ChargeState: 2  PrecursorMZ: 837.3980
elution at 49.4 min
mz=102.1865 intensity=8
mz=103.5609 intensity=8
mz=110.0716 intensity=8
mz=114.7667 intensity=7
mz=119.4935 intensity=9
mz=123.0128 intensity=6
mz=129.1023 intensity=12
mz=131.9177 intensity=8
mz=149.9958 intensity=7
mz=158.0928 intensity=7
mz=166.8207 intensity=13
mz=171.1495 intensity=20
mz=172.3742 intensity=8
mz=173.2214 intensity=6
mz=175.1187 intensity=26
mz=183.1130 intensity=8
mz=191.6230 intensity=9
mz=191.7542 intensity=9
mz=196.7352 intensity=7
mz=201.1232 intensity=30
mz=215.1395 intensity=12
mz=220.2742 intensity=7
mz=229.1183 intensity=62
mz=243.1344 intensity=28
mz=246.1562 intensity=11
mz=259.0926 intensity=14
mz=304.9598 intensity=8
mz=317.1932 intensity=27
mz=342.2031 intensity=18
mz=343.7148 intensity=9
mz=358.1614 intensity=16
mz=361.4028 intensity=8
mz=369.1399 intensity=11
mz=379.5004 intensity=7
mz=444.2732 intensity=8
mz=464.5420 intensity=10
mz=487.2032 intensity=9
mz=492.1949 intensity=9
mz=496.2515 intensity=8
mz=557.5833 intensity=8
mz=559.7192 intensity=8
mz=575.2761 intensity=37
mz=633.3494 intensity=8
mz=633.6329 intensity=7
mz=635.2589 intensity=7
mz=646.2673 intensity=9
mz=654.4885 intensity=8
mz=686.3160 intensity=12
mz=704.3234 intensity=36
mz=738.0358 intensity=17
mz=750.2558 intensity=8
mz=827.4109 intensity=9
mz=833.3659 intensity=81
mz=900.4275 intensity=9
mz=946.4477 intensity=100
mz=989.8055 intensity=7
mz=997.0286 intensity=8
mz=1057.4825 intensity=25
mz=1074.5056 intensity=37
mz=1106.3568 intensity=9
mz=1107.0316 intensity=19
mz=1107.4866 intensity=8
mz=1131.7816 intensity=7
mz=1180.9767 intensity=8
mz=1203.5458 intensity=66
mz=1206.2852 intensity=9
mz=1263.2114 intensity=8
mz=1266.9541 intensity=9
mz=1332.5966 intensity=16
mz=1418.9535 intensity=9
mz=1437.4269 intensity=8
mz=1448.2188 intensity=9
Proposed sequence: LDLEEQLEEEEAAR
Estimated probability: 99%
Competing matches: -
Modified residues: none; Calculated mass: 1672.7792 Da; Intensity explained: 59%; Cleavages seen: 11 of 13; Source protein: Myosin-11 (MYH11, P35749); Neutral mass: 1672.781 Da; Order not fixed by the main ion series: L1-D2
Ion assignments: y1-NH3 158.09; y1 175.12; a2 201.12; internal LE-CO 215.14; b2 229.12; internal LE 243.13; y2 246.16; internal EE 259.09; y3 317.19; b3 342.20; internal DLE 358.16; internal DLEE 487.20; y5 575.28; y6-H2O 686.32; y6 704.32; y7 833.37; y8 946.45; y9-NH3 1057.48; y9 1074.51; y10 1203.55; y11 1332.60

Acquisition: Organism: Homo sapiens. Sample details: clinical group: histologically normal; time: adult; material: adrenal gland; extract: basic reversed-phase peptide fractionation; method: basic reversed-phase fractionation, LTQ Orbitrap Velos; fraction: 29. Peptides were fragmented with HCD.